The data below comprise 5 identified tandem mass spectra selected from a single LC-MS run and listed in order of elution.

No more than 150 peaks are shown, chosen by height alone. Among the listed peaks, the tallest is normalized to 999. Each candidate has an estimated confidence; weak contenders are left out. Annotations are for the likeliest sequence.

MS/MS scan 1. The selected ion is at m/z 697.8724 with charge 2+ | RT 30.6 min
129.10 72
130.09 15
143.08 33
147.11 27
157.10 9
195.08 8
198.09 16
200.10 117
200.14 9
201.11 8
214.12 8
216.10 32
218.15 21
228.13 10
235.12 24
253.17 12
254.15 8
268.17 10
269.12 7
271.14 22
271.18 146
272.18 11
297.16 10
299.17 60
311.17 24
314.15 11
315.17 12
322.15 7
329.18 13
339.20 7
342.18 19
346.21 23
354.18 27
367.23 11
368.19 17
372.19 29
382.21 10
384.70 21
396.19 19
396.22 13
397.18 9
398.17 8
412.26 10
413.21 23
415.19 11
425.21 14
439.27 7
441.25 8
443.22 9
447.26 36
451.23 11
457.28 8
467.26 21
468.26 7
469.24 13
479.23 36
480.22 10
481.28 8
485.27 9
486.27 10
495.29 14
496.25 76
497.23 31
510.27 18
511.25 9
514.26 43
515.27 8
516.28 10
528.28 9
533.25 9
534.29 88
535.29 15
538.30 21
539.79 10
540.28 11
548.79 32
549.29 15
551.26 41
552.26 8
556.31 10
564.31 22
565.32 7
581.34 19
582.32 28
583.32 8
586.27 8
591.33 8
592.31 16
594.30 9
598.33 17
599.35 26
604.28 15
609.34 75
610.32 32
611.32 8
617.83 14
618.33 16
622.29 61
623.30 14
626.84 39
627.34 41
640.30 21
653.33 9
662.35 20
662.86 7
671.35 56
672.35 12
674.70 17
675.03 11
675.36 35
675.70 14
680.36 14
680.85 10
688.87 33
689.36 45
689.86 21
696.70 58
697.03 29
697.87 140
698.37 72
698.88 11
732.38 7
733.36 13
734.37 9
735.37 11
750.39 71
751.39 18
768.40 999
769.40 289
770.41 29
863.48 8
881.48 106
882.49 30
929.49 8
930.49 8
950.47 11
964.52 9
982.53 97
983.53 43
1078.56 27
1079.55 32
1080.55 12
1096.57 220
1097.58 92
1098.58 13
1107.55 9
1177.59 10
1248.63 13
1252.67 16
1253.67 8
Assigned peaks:
- y1, 147.11
- y2, 218.15
- y4, 346.21
- y5, 447.26
- y6, 534.29
- y7, 671.35
- y8, 768.40
- y8++, 384.70
- y9, 881.48
- y9++, 441.25
- y10, 982.53
- y11, 1096.57
- y11++, 548.79
- y12++, 598.33
- y13, 1252.67
- y13++, 626.84
- y14++, 662.35
- b2, 143.08
- b3, 200.10
- b4, 299.17
- b5, 413.21
- b6, 514.26
- b7, 627.34
- b13, 1177.59
- b14, 1248.63
- y1-H2O, 129.10
- y1-NH3, 130.09
- y2-H2O, 200.14
- y3-H2O, 271.18
- y4-NH3, 329.18
- y6-H2O, 516.28
- y7-H2O, 653.33
- y8-H2O, 750.39
- y9-H2O, 863.48
- y10-H2O, 964.52
- y11-H2O, 1078.56
- y11-NH3, 1079.55
- y11-H2O++, 539.79
- y11-NH3++, 540.28
- y13-H2O++, 617.83
- y13-NH3++, 618.33
- b5-NH3, 396.19
- b6-H2O, 496.25
- b6-NH3, 497.23
- b7-H2O, 609.34
- b7-NH3, 610.32
- a6, 486.27
- a7, 599.35
- precursor-H2O++, 688.87
- precursor-NH3++, 689.36
- precursor++, 697.87
- GV internal, 157.10
- NT-H2O internal, 198.09
- VN internal, 214.12
- NT internal, 216.10
- AGV internal, 228.13
- PH internal, 235.12
- GVN internal, 271.14
- VNT-H2O internal, 297.16
- VNT internal, 315.17
- PHS internal, 322.15
- AGVN internal, 342.18
- GVNT internal, 372.19
- PHSTG internal, 480.22
- PHSTGA internal, 551.26
- b3 M+1, 201.11
- y3-H2O M+1, 272.18
- b6 M+1, 515.27
- y6 M+1, 535.29
- y11++ M+1, 549.29
- PHSTGA internal M+1, 552.26
- b7-NH3 M+1, 611.32
- y14++ M+1, 662.86
- y7 M+1, 672.35
- precursor-NH3++ M+1, 689.86
- precursor++ M+1, 698.37
- precursor++ M+2, 698.88
- y8-H2O M+1, 751.39
- y8 M+1, 769.40
- y8 M+2, 770.41
- y9 M+1, 882.49
- y10 M+1, 983.53
- y11-NH3 M+1, 1080.55
- y11 M+1, 1097.58
- y11 M+2, 1098.58
- y13 M+1, 1253.67
Best match: AAGVNTIPHSTGAAK
Probability correct: 0.99

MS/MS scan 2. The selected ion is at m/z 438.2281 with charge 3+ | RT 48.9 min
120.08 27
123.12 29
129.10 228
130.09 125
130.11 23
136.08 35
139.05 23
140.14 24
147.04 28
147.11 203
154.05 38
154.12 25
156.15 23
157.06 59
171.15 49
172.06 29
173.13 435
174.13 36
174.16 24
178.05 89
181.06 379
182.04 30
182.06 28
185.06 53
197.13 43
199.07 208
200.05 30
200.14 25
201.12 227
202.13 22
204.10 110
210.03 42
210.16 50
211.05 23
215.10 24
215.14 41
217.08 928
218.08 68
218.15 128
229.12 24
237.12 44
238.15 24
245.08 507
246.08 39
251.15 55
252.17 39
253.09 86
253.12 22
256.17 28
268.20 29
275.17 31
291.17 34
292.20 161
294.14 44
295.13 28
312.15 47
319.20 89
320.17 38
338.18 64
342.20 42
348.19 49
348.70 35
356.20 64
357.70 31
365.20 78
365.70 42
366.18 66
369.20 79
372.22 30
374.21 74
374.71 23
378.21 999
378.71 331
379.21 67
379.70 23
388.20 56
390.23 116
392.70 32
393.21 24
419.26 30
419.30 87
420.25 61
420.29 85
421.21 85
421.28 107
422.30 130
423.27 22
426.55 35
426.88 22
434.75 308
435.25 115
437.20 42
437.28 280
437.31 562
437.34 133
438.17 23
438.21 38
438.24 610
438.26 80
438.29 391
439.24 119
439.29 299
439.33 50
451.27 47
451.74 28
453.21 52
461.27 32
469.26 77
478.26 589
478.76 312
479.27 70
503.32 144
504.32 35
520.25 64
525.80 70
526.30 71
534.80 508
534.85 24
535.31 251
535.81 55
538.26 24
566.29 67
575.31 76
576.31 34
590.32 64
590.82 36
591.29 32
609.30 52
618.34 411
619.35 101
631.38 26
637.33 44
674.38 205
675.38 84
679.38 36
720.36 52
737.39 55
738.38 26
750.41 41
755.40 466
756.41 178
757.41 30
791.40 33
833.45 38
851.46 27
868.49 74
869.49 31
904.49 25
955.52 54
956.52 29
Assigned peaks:
- y1, 147.11
- y2, 218.15
- y3, 319.20
- y4, 390.23
- y5, 503.32
- y6, 618.34
- y7, 755.40
- y7++, 378.21
- y8, 868.49
- y8++, 434.75
- y9, 955.52
- y9++, 478.26
- y10++, 534.80
- b2, 245.08
- y1-H2O, 129.10
- y1-NH3, 130.09
- y2-H2O, 200.14
- y2-NH3, 201.12
- y4-H2O, 372.22
- y7-H2O, 737.39
- y7-NH3, 738.38
- y7-H2O++, 369.20
- y8-NH3, 851.46
- y9-H2O++, 469.26
- y10-H2O++, 525.80
- y11-H2O++, 590.32
- a2, 217.08
- DL internal, 229.12
- IH internal, 251.15
- HD internal, 253.09
- SIH-H2O internal, 320.17
- SIH internal, 338.18
- IHD internal, 366.18
- LSIH internal, 451.27
- SIHD internal, 453.21
- y1-H2O M+1, 130.11
- y2-NH3 M+1, 202.13
- a2 M+1, 218.08
- b2 M+1, 246.08
- y7++ M+1, 378.71
- y7++ M+2, 379.21
- y8++ M+1, 435.25
- y9++ M+1, 478.76
- y9++ M+2, 479.27
- y5 M+1, 504.32
- y10-H2O++ M+1, 526.30
- y10++ M+1, 535.31
- y10++ M+2, 535.81
- y11-H2O++ M+1, 590.82
- y6 M+1, 619.35
- y7 M+1, 756.41
- y7 M+2, 757.41
- y8 M+1, 869.49
- y9 M+1, 956.52
Best match: DELSIHDLATAK
Probability correct: 0.99

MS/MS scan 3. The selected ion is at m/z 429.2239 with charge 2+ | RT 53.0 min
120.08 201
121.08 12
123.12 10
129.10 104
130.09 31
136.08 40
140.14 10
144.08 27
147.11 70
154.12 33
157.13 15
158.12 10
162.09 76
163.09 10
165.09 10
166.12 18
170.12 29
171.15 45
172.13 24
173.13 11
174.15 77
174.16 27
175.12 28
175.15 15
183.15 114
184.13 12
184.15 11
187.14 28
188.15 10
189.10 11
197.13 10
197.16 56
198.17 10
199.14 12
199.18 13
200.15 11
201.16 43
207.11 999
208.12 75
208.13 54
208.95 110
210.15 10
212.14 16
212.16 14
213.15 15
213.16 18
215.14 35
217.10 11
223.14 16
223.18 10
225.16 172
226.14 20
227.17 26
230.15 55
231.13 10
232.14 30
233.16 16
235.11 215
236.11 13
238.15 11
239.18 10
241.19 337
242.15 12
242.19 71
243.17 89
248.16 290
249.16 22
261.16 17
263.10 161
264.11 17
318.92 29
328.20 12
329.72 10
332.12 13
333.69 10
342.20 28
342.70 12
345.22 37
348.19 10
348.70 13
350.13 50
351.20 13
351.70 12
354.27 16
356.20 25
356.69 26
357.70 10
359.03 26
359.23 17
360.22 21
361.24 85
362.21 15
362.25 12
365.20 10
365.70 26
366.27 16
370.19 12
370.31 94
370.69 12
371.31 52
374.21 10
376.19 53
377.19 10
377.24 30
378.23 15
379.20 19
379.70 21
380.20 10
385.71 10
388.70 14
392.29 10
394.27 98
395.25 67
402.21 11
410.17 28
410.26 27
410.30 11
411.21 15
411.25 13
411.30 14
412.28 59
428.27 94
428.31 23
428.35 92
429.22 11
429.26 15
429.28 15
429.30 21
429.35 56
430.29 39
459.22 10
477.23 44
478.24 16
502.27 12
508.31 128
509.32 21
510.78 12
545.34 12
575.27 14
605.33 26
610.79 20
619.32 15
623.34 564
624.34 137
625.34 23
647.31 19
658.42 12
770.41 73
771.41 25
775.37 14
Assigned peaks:
- y1, 147.11
- y2, 248.16
- y3, 361.24
- y4, 508.31
- y5, 623.34
- y6, 770.41
- y6++, 385.71
- b2, 235.11
- b3, 350.13
- y1-H2O, 129.10
- y1-NH3, 130.09
- y2-H2O, 230.15
- y2-NH3, 231.13
- y5-H2O, 605.33
- b2-H2O, 217.10
- b3-H2O, 332.12
- a2, 207.11
- precursor++, 429.22
- IT-CO internal, 187.14
- IT-H2O internal, 197.13
- IT internal, 215.14
- FI-CO internal, 233.16
- FI internal, 261.16
- FD internal, 263.10
- FIT internal, 362.21
- DFI internal, 376.19
- FDF internal, 410.17
- DFIT internal, 477.23
- imm. F, 120.08
- imm. F M+1, 121.08
- IT-CO internal M+1, 188.15
- a2 M+1, 208.12
- b2 M+1, 236.11
- y2 M+1, 249.16
- FD internal M+1, 264.11
- y3 M+1, 362.25
- DFI internal M+1, 377.19
- DFIT internal M+1, 478.24
- y4 M+1, 509.32
- y5 M+1, 624.34
- y5 M+2, 625.34
- y6 M+1, 771.41
Best match: SFDFITK
Probability correct: 0.99

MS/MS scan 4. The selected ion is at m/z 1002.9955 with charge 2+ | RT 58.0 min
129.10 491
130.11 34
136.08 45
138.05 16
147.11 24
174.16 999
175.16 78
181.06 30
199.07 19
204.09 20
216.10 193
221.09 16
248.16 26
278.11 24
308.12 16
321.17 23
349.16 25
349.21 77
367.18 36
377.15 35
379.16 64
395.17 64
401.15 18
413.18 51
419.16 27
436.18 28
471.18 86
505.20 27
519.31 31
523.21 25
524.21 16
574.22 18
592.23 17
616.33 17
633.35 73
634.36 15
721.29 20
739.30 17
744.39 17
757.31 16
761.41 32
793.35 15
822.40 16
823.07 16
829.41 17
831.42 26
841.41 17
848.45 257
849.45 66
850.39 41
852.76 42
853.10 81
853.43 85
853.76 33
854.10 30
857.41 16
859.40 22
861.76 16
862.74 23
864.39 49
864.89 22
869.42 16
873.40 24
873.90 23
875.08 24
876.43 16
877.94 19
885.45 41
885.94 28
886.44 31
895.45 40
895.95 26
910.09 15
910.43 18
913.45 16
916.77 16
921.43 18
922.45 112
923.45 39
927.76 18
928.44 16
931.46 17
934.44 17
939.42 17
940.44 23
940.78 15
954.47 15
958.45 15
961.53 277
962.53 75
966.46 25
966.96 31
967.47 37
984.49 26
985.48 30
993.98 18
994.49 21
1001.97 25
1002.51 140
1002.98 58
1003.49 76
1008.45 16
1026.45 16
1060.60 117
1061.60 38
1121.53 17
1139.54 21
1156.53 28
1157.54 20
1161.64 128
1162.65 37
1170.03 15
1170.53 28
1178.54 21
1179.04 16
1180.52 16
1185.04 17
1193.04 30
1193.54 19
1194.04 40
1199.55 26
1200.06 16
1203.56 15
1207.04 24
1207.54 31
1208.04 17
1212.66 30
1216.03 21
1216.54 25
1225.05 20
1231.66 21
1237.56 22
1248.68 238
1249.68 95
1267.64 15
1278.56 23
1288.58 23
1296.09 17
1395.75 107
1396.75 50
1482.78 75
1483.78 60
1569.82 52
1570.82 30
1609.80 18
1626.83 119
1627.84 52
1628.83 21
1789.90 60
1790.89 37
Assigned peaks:
- y1, 147.11
- y2, 248.16
- y3, 349.21
- y5, 519.31
- y6, 633.35
- y7, 761.41
- y8, 848.45
- y9, 961.53
- y10, 1060.60
- y11, 1161.64
- y12, 1248.68
- y13, 1395.75
- y14, 1482.78
- y15, 1569.82
- y16, 1626.83
- y17, 1789.90
- y17++, 895.45
- b2, 216.10
- b3, 379.16
- b4, 436.18
- b5, 523.21
- b7, 757.31
- y1-H2O, 129.10
- y6-NH3, 616.33
- y7-NH3, 744.39
- y8-NH3, 831.42
- y12-NH3, 1231.66
- y16-NH3, 1609.80
- b2-NH3, 199.07
- b4-NH3, 419.16
- b5-H2O, 505.20
- b6-H2O, 592.23
- b7-H2O, 739.30
- b10-H2O, 1026.45
- b11-H2O, 1139.54
- YG internal, 221.09
- YGS internal, 308.12
- imm. Y, 136.08
- y1-H2O M+1, 130.11
- b5 M+1, 524.21
- y6 M+1, 634.36
- y8 M+1, 849.45
- y17++ M+1, 895.95
- y9 M+1, 962.53
- y10 M+1, 1061.60
- y11 M+1, 1162.65
- y12 M+1, 1249.68
- y13 M+1, 1396.75
- y14 M+1, 1483.78
- y15 M+1, 1570.82
- y16 M+1, 1627.84
- y16 M+2, 1628.83
- y17 M+1, 1790.89
Best match: SQYGSSFSTVLSQNGLTTK
Probability correct: 0.99

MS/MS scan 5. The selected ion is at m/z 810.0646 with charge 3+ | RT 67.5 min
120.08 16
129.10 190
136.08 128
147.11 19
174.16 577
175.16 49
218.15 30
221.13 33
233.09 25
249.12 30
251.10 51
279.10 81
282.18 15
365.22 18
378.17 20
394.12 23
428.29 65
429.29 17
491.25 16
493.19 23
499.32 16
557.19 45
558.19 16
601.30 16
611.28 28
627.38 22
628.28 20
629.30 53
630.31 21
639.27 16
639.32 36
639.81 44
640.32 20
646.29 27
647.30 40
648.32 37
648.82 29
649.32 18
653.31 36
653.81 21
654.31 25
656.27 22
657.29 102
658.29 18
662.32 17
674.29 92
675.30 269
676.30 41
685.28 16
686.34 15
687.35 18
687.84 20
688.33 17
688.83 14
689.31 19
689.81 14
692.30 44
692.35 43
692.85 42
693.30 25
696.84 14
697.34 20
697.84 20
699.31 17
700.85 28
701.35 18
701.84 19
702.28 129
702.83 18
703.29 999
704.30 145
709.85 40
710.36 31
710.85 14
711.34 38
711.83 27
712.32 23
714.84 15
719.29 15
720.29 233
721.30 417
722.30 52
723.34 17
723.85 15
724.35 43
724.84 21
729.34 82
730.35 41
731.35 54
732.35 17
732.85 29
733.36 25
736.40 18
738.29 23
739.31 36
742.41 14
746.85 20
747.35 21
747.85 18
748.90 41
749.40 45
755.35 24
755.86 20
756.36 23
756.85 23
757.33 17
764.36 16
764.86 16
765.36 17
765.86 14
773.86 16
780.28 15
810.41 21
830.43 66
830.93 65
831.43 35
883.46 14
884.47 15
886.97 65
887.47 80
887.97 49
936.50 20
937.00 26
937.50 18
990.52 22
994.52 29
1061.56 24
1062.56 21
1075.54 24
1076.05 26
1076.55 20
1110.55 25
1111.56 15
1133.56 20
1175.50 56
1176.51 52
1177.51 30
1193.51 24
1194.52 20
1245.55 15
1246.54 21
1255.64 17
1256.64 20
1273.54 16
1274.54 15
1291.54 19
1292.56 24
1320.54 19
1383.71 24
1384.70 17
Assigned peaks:
- y1, 147.11
- y2, 218.15
- y4, 428.29
- y5, 499.32
- y7, 627.38
- y8, 742.41
- y10, 990.52
- y11, 1061.56
- y13, 1255.64
- y15, 1383.71
- y16++, 748.90
- y17++, 830.43
- y18++, 886.97
- y19++, 936.50
- y21++, 1075.54
- b2, 279.10
- b4, 557.19
- y1-H2O, 129.10
- a2, 251.10
- imm. F, 120.08
- imm. Y, 136.08
- y4 M+1, 429.29
- b4 M+1, 558.19
- y16++ M+1, 749.40
- y17++ M+1, 830.93
- y17++ M+2, 831.43
- y18++ M+1, 887.47
- y18++ M+2, 887.97
- y19++ M+1, 937.00
- y19++ M+2, 937.50
- y11 M+1, 1062.56
- y21++ M+1, 1076.05
- y21++ M+2, 1076.55
- y13 M+1, 1256.64
- y15 M+1, 1384.70
Best match: YDYDVLYIGAGHATFDGAAPLAK
Probability correct: 0.99

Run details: Sample details: organism: Lactiplantibacillus plantarum; strain: PCM 2675; material: extracellular vesicles; medium: MRS agar. Protein digestion was performed with trypsin. Instrument of acquisition: Q Exactive HF.